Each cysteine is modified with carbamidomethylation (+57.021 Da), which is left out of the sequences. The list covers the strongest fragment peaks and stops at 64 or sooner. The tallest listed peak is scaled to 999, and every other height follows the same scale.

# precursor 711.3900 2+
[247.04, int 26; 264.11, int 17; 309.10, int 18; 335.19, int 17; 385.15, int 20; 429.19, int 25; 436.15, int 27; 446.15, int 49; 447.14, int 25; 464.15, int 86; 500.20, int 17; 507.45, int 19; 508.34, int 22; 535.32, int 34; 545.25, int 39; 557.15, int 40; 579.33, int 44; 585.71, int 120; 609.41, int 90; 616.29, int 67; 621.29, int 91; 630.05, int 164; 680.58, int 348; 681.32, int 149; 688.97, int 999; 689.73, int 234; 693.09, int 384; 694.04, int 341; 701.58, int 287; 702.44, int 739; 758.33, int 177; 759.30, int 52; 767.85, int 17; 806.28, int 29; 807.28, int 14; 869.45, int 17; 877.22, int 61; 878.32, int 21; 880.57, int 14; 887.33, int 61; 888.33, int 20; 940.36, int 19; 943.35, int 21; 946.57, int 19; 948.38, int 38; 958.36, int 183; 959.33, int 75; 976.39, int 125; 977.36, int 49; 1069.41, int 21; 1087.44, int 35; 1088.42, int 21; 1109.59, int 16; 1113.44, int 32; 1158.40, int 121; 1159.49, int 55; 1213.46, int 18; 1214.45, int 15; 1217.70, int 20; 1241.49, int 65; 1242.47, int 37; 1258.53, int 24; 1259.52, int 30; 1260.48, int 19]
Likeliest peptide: TR[+6.0201]AEAEAAAVHGAR[+6.0201]
Match confidence: highly likely
Elemental formula: C45[13C]12H96N22O20; Theoretical neutral mass: 1420.7574 Da; Error: +5.7 ppm; Cleavages seen: 11 of 13; Source protein: RNA-binding protein 26 (RBM26, Q5T8P6); Neutral mass: 1420.765 Da; Order not shown by the fragments: T1-R2
Assignments: [(702.44, "prec-H2O^2"), (958.36, "y10"), (758.33, "y8"), (976.39, "b10"), (1158.40, "y12"), (585.71, "b12^2"), (621.29, "b13^2"), (464.15, "b4"), (616.29, "y6"), (1241.49, "b13"), (877.22, "b9"), (887.33, "y9"), (1159.49, "y12+i"), (759.30, "y8+i"), (977.36, "b10+i"), (557.15, "b11^2"), (545.25, "y5"), (948.38, "a10"), (1242.47, "b13+i"), (1087.44, "y11"), (1113.44, "b11"), (806.28, "b8"), (436.15, "a4"), (247.04, "b2-NH3"), (429.19, "y4-NH3"), (1069.41, "y11-H2O"), (878.32, "b9+i"), (1088.42, "y11+i"), (888.33, "y9+i"), (940.36, "y10-H2O"), (309.10, "y3"), (807.28, "b8+i")]

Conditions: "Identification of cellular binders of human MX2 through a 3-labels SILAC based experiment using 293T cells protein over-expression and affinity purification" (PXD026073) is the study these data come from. This sample is of Homo sapiens origin. The study searches for cellular proteins that bind the interferon-induced antiviral protein MX2 in human 293T cells. Tagged MX2, MX1, the MX2 R11-13A mutant, GFP or GFP fused to the MX2 amino-terminal domain, or empty vector were over-expressed in cells labelled by 3-plex SILAC, affinity purified, pooled and compared by binding protein ratios. Experimental condition: strain: 293T; material: cell lysate; extract: streptavidin affinity purification. Proteins were digested with trypsin. Instrument = LTQ Orbitrap Velos. Expect fragment mass errors of up to 0.5 m/z.